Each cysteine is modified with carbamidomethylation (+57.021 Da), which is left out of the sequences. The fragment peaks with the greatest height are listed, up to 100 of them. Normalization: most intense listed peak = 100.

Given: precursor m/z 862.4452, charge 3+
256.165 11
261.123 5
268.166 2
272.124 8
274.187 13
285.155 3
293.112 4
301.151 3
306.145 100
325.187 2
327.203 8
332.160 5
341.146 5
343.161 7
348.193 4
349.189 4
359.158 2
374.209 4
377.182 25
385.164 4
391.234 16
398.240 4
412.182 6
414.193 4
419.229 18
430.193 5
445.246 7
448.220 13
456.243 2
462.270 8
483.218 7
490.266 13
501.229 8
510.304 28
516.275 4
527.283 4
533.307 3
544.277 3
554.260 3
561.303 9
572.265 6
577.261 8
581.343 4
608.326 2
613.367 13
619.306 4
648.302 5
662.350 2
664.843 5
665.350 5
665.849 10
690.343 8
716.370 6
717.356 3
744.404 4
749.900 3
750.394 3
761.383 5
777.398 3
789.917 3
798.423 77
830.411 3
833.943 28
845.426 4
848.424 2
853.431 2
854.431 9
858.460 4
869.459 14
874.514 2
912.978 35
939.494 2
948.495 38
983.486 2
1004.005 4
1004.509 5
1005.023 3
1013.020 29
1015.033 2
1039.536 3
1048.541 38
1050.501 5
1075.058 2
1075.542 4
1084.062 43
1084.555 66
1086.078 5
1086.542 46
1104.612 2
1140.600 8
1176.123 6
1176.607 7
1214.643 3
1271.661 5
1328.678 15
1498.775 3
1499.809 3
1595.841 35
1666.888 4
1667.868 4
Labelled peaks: 274.187 [y2], 613.367 [y5], 744.404 [y6], 858.460 [y7], 1086.542 [y9], 1214.643 [y10], 1271.661 [y11], 1328.678 [y12], 664.843 [y12(2+)], 1498.775 [y14], 749.900 [y14(2+)], 1595.841 [y15], 798.423 [y15(2+)], 1666.888 [y16], 833.943 [y16(2+)], 869.459 [y17(2+)], 912.978 [y18(2+)], 948.495 [y19(2+)], 1013.020 [y20(2+)], 1048.541 [y21(2+)], 1084.062 [y22(2+)], 1140.600 [y23(2+)], 1176.123 [y24(2+)], 306.145 [b3], 419.229 [b4], 490.266 [b5], 561.303 [b6], 690.343 [b7], 761.383 [b8], 848.424 [b9], 750.394 [b17(2+)], 939.494 [y19-H2O(2+)], 1004.005 [y20-H2O(2+)], 1004.509 [y20-NH3(2+)], 1039.536 [y21-H2O(2+)], 1075.058 [y22-H2O(2+)], 1075.542 [y22-NH3(2+)], 830.411 [b9-H2O], 789.917 [b18-H2O(2+)], 391.234 [a4], 462.270 [a5], 533.307 [a6], 662.350 [a7], 256.165 [int AIA], 268.166 [int PGL], 272.124 [int AAE], 285.155 [int GLGG], 301.151 [int ASAA], 325.187 [int PGLG], 327.203 [int AIAA], 343.161 [int AAEA], 348.193 [int YAI], 359.158 [int AEAS], 510.304 [int PGLGGK], 665.350 [y12(2+) isotope], 1084.555 [y22(2+) isotope]
Proposed sequence: AYAIAAEASAAPGLGGKPMNMPIEVR (near certain)
Molecular formula: C113H185N31O34S2 | Mass error: -0.2 ppm | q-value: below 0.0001 | Organism: Myxococcus xanthus | Neutral mass: 2584.314 Da

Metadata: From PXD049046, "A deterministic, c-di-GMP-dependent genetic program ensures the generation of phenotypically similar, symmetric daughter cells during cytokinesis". Species: Myxococcus xanthus. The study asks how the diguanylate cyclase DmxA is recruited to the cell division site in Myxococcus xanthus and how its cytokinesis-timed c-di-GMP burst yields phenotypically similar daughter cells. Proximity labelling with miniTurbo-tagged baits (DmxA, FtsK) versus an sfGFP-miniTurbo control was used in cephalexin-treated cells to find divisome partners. Recorded for this sample: material: cells; treatment: biotin 100 µM and cephalexin 35 µg/ml; time: 4 h; medium: 1% CTT liquid medium; extract: streptavidin enrichment of biotinylated proteins, on-bead tryptic digest. Proteolysis was carried out with trypsin. Setup: Orbitrap Exploris 480, HCD.